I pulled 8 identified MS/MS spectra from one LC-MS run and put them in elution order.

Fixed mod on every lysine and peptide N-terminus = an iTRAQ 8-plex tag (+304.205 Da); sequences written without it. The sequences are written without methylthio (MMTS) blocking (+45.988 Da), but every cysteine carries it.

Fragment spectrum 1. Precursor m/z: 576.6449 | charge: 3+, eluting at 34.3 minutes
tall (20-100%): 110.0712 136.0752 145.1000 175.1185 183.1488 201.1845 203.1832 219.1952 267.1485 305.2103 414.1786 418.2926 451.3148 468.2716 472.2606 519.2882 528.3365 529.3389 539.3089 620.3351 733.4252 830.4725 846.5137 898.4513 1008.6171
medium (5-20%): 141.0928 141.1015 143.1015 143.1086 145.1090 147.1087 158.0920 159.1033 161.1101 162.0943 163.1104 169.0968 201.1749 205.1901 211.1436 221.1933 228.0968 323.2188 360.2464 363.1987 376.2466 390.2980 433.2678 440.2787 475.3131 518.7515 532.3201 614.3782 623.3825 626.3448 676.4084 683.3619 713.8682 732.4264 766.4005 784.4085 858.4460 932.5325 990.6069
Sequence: YASGTNPITGVSTR 99%
Calculated monoisotopic mass: 1726.9157 Da; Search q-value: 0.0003
Matched peaks: 175.12: y1+; 363.20: y3+; 519.29: y5+; 620.34: y6+; 733.43: y7+; 830.47: y8+; 468.27: b1+; 539.31: b2+; 626.34: b3+; 683.36: b4+; 784.41: b5+; 898.45: b6+; 158.09: y1-NH3+; 766.40: b5-H2O+; 440.28: a1+; 136.08: immonium Y; 305.21: intact tag

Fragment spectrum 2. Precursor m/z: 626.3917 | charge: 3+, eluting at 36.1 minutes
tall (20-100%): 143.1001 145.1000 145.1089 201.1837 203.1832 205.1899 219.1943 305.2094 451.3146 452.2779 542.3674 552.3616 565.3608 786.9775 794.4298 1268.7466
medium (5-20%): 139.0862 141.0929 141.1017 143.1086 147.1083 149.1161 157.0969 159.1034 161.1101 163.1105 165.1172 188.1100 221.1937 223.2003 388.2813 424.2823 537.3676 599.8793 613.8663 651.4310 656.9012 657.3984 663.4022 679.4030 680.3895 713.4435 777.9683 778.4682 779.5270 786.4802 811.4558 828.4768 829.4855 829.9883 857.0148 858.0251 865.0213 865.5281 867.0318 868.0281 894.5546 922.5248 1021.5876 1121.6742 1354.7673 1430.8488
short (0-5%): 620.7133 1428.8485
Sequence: FLNDKVTK 99%
Calculated monoisotopic mass: 1876.1550 Da; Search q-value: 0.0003
Matched peaks: 451.31: y1+; 552.36: y2+; 651.43: y3+; 542.37: y4++; 599.88: y5++; 656.90: y6++; 713.44: y7++; 452.28: b1+; 565.36: b2+; 679.40: b3+; 794.43: b4+; 613.87: b5++; 663.40: b6++; 424.28: a1+; 537.37: a2+; 620.71: p-NH3+++; 305.21: intact tag; 657.40: y6++ M+1

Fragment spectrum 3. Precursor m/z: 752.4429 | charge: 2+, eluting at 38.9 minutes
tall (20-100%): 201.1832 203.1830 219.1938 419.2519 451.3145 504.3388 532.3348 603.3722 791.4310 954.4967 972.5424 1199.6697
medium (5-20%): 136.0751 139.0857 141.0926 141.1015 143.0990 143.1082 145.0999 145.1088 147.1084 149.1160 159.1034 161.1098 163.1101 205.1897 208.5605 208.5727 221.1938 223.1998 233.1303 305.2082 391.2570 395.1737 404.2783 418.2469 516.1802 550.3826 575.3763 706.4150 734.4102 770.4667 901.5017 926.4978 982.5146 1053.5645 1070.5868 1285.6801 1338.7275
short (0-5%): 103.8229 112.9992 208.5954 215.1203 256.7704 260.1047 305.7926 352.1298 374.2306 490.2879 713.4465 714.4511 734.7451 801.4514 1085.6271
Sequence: NIAMGYVK 99%
Calculated monoisotopic mass: 1502.8740 Da; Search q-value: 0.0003
Matched peaks: 451.31: y1+; 550.38: y2+; 713.45: y3+; 770.47: y4+; 901.50: y5+; 972.54: y6+; 1085.63: y7+; 419.25: b1+; 532.33: b2+; 603.37: b3+; 734.41: b4+; 791.43: b5+; 954.50: b6+; 1053.56: b7+; 391.26: a1+; 504.34: a2+; 575.38: a3+; 706.42: a4+; 926.50: a6+; 260.10: internal AMG; 352.13: internal MGY; 136.08: immonium Y; 305.21: intact tag

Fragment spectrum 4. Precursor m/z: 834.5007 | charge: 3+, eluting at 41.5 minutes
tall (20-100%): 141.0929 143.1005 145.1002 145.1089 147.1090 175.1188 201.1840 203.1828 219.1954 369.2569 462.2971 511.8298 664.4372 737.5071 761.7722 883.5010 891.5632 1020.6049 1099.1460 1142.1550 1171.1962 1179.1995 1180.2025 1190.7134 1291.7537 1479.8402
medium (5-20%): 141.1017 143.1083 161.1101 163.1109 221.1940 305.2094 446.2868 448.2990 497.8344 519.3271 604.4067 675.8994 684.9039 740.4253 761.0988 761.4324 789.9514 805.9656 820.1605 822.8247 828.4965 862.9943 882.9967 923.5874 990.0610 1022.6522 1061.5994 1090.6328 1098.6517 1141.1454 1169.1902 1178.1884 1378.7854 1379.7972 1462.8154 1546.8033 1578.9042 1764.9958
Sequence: KWVTSTGIENIGKR 99%
Calculated monoisotopic mass: 2500.4894 Da; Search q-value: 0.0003
Matched peaks: 175.12: y1+; 664.44: y3+; 891.56: y5+; 446.29: y5++; 1020.60: y6+; 1190.71: y8+; 1291.75: y9+; 1378.79: y10+; 1479.84: y11+; 740.43: y11++; 1578.90: y12+; 789.95: y12++; 1765.00: y13+; 883.00: y13++; 737.51: b1+; 369.26: b1++; 923.59: b2+; 462.30: b2++; 1022.65: b3+; 511.83: b3++; 684.90: b7++; 805.97: b9++; 862.99: b10++; 1462.82: y11-NH3+; 675.90: b7-H2O++; 828.50: p-H2O+++; 305.21: intact tag; 883.50: y13++ M+1; 1379.80: y10+ M+1

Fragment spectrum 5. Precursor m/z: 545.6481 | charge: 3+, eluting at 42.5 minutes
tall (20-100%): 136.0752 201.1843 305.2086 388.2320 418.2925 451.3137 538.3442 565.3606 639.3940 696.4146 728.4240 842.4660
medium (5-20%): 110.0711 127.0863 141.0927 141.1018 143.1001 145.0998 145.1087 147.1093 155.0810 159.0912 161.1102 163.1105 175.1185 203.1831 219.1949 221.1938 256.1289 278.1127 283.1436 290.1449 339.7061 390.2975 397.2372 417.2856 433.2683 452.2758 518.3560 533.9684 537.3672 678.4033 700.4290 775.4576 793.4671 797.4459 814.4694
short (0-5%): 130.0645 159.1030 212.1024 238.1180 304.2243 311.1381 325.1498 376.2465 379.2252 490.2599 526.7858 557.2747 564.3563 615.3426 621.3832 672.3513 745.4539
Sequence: IFYNPGTSK 99%
Calculated monoisotopic mass: 1633.9289 Da; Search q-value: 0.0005
Matched peaks: 451.31: y1+; 538.34: y2+; 639.39: y3+; 696.41: y4+; 793.47: y5+; 397.24: y5++; 418.29: b1+; 565.36: b2+; 728.42: b3+; 842.47: b4+; 621.38: y3-H2O+; 678.40: y4-H2O+; 339.71: y4-H2O++; 775.46: y5-H2O+; 388.23: y5-H2O++; 526.79: y7-H2O++; 390.30: a1+; 537.37: a2+; 700.43: a3+; 814.47: a4+; 127.09: internal PG-CO; 155.08: internal PG; 212.10: internal NP; 238.12: internal PGT-H2O; 256.13: internal PGT; 278.11: internal YN; 283.14: internal FY-CO; 311.14: internal FY; 136.08: immonium Y; 305.21: intact tag

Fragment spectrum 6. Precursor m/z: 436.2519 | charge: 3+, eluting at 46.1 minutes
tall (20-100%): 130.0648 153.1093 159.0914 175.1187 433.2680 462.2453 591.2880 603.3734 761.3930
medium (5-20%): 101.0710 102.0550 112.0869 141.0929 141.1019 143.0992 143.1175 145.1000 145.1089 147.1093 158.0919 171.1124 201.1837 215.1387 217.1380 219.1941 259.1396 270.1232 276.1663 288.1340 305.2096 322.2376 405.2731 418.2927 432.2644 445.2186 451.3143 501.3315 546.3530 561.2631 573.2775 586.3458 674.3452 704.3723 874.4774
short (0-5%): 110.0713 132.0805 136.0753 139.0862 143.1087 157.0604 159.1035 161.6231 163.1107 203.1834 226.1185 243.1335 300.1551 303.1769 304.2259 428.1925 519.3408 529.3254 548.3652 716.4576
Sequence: QLGLEWTR 99%
Calculated monoisotopic mass: 1305.7348 Da; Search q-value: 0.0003
Matched peaks: 175.12: y1+; 276.17: y2+; 462.25: y3+; 591.29: y4+; 704.37: y5+; 761.39: y6+; 874.48: y7+; 433.27: b1+; 546.35: b2+; 603.37: b3+; 716.46: b4+; 158.09: y1-NH3+; 259.14: y2-NH3+; 445.22: y3-NH3+; 573.28: y4-H2O+; 529.33: b2-NH3+; 586.35: b3-NH3+; 405.27: a1+; 143.12: internal LG-CO; 171.11: internal LG; 215.14: internal LE-CO; 243.13: internal LE; 270.12: internal WT-H2O; 288.13: internal WT; 300.16: internal GLE; 101.07: immonium Q; 102.06: immonium E; 112.09: immonium R-NH3; 159.09: immonium W; 305.21: intact tag

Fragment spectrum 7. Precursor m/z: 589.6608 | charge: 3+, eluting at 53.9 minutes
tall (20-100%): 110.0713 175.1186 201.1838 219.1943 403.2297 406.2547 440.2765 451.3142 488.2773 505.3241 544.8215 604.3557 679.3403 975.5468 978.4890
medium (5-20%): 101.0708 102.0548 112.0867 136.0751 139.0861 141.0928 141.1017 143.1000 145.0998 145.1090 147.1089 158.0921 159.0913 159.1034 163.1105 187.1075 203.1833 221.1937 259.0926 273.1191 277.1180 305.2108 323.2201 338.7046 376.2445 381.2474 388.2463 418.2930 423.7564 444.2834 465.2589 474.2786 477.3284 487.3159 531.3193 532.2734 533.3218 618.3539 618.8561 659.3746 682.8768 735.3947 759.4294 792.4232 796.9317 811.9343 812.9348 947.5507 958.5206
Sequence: RSQLGEIFELDR 99%
Calculated monoisotopic mass: 1765.9630 Da; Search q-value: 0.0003
Matched peaks: 175.12: y1+; 403.23: y3+; 532.27: y4+; 679.34: y5+; 792.42: y6+; 978.49: y8+; 338.70: b3++; 423.76: b5++; 975.55: b6+; 488.28: b6++; 544.82: b7++; 618.35: b8++; 682.88: b9++; 796.93: b11++; 158.09: y1-NH3+; 273.12: y2-NH3+; 531.32: b2-NH3+; 659.37: b3-NH3+; 958.52: b6-NH3+; 947.55: a6+; 277.12: internal FE; 101.07: immonium Q; 102.05: immonium E; 112.09: immonium R-NH3; 305.21: intact tag; 618.86: b8++ M+1

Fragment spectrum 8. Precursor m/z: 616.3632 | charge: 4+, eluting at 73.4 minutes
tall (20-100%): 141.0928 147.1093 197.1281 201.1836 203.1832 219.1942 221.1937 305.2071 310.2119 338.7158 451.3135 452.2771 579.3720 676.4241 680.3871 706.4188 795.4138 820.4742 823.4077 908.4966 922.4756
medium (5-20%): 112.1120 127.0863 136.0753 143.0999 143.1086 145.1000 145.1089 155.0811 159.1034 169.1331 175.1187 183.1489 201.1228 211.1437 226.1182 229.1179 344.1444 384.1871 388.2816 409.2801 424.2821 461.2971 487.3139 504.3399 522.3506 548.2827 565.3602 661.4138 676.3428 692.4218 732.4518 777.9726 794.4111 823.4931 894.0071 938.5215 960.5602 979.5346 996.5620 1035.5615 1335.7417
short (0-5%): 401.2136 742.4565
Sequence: FLDDLAKIDFPGAK 99%
Calculated monoisotopic mass: 2461.4349 Da; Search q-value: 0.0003
Matched peaks: 451.31: y1+; 522.35: y2+; 579.37: y3+; 676.42: y4+; 338.72: y4++; 823.49: y5+; 938.52: y6+; 742.46: y8++; 777.97: y9++; 452.28: b1+; 565.36: b2+; 680.39: b3+; 795.41: b4+; 908.50: b5+; 979.53: b6+; 706.42: b7++; 820.47: b9++; 894.01: b10++; 504.34: y2-H2O+; 424.28: a1+; 127.09: internal PG-CO; 155.08: internal PG; 201.12: internal LD-CO; 226.12: internal PGA; 229.12: internal LD; 344.14: internal LDD; 661.41: internal KID; 732.45: internal DLAK

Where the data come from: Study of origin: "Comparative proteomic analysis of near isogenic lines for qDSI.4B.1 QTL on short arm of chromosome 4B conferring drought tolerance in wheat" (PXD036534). Source organism: Triticum aestivum. Flag leaf protein extracted in SDS buffer, chloroform/methanol precipitated, trypsin digested, reduced/alkylated (TCEP/MMTS), iTRAQ 8-plex labelled and pooled; high-pH C18 fractionation into 12 fractions; nanoLC C18 on Q Exactive HF, data-dependent MS/MS. Recorded for this sample: strain: near-isogenic line pair qDSI.4B.1-8; material: flag leaf; time: 7 days after anthesis; fraction: 8. The proteins were cleaved with trypsin. Spectra from Q Exactive HF.